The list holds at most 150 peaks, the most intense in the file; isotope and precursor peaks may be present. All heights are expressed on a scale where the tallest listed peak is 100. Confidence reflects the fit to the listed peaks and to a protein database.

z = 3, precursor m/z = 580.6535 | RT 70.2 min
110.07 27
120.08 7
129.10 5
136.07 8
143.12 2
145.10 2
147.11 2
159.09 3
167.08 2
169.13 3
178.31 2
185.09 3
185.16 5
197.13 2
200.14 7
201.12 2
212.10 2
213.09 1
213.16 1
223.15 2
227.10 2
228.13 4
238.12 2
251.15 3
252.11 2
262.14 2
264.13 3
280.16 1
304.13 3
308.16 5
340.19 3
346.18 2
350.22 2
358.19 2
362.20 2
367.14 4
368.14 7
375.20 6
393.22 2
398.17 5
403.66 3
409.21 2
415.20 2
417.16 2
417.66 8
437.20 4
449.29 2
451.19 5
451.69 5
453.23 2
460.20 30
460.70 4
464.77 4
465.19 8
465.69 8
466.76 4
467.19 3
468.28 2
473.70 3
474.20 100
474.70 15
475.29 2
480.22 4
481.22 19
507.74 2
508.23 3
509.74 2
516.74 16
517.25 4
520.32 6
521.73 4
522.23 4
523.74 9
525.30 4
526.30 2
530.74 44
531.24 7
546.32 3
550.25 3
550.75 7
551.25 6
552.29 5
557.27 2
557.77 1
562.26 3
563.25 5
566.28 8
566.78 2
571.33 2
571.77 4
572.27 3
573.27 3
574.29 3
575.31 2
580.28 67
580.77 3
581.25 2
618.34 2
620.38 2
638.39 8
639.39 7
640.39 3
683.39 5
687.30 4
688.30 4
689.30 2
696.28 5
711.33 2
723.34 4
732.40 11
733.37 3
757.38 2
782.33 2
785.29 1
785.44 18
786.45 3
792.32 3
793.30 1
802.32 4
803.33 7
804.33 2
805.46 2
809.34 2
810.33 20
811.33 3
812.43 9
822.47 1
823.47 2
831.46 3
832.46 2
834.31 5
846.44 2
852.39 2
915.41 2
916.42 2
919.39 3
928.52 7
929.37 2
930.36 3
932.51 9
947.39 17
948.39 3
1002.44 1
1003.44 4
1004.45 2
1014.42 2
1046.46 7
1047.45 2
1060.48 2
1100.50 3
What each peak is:
m/z 147.11: y(1) +K
m/z 362.20: y(4) +GTG
m/z 475.29: y(5) +I
m/z 546.32: y(6) +A
m/z 732.40: y(7) +W
m/z 831.46: y(8) +V
m/z 928.52: y(9) +P
m/z 464.77: y(9)(2+)
m/z 251.15: b(2) +HI
m/z 350.22: b(3) +V
m/z 449.29: b(4) +V
m/z 520.32: b(5) +A
m/z 683.39: b(6) +Y
m/z 812.43: b(7) +E
m/z 129.10: y(1)-18
m/z 358.19: y(7)-17(2+)
m/z 223.15: a(2)
m/z 110.07: H immonium
m/z 136.07: Y immonium
m/z 159.09: W immonium
m/z 832.46: y(8) 13C
Proposed peptide: HIVVAYEPVWAIGTGK [fairly confident]
Mods: none; Theoretical neutral mass: 1738.9406 Da; Share of listed intensity explained: 13%; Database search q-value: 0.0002; Order not fixed by the main ion series: H1-I2, G13-G15

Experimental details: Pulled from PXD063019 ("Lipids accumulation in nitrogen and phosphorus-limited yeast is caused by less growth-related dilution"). Organisms in this study: Yarrowia lipolytica and Rhodotorula toruloides. Conditions of this sample: strain: IFO0880; material: cells; method: label-free data-dependent acquisition, Orbitrap Fusion Lumos. Proteins were cut into peptides with trypsin. Fragmentation mode: HCD.